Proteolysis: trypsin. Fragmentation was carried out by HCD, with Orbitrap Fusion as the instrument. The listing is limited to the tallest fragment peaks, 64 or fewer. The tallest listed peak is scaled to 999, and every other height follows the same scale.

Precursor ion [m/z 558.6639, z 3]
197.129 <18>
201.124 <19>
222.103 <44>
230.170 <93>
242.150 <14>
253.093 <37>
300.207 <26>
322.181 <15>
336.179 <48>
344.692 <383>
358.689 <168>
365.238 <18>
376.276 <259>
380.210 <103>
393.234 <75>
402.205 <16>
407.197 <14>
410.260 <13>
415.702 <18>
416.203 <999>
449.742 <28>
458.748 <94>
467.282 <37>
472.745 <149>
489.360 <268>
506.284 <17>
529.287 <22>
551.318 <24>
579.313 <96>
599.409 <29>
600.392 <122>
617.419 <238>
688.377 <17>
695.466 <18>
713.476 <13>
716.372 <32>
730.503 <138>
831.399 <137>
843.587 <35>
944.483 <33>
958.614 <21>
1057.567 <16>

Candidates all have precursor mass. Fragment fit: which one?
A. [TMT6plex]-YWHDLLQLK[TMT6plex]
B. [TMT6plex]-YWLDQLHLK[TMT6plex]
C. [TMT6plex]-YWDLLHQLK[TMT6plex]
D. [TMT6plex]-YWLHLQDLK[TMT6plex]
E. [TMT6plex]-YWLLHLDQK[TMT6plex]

Candidate A. How many b and y ions match? 16 for A, 4 for B, 7 for C, 4 for D and 3 for E.

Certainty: 99%
Matched peaks: y1 = 376.276, y2 = 489.360, y3 = 617.419, y4 = 730.503, y5 = 843.587, y6 = 958.614, b1 = 393.234, b2 = 579.313, b3 = 716.372, b3 2+ = 358.689, b4 = 831.399, b4 2+ = 416.203, b5 = 944.483, b5 2+ = 472.745, b6 = 1057.567, b6 2+ = 529.287, y3-H2O = 599.409, y3-NH3 = 600.392, y4-NH3 = 713.476, b4-H2O 2+ = 407.197, a1 = 365.238, a2 = 551.318, a3 = 688.377, internal LQ = 242.150, internal HD = 253.093, cleaved tag = 230.170